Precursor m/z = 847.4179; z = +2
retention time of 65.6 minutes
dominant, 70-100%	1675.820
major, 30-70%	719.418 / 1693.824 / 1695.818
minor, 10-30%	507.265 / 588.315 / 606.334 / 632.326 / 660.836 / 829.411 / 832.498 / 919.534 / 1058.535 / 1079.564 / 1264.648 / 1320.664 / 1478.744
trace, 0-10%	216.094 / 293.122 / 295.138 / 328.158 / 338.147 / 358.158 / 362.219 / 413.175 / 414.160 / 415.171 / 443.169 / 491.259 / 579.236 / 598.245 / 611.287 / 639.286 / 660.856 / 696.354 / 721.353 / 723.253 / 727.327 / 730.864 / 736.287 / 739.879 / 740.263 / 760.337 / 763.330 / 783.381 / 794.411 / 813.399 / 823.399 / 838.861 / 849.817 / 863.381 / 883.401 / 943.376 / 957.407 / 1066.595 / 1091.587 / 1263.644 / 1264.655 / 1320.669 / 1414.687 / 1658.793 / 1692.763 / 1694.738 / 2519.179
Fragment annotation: {"b2": 216.094, "b5-H2O": 413.175, "b5-NH3": 414.160, "y4": 507.265, "b7-NH3": 598.245, "y5": 606.334, "y11++": 632.326, "y12++": 660.836, "y13++": 696.354, "y6": 719.418, "y14-H2O++": 730.864, "y14++": 739.879, "y15++": 783.381, "y7": 832.498, "y8": 919.534, "b10-H2O": 957.407, "y9": 1079.564, "y11": 1263.644, "y11 isotope": 1264.655, "y12": 1320.669, "y14": 1478.744, "precursor": 1693.824}
Possible peptides:
1. QSSAGPSC[Carbamidomethyl]SILVNAFR (0.99)
Modifications: carbamidomethylation on C8
Molecular formula: C71H116N22O24S
Error: -2.4 ppm
Intensity explained: 43%
Cleavages seen: 11 of 15
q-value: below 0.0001

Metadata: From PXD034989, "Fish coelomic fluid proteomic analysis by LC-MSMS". The digestion used trypsin. Note that the instrument was timsTOF Pro.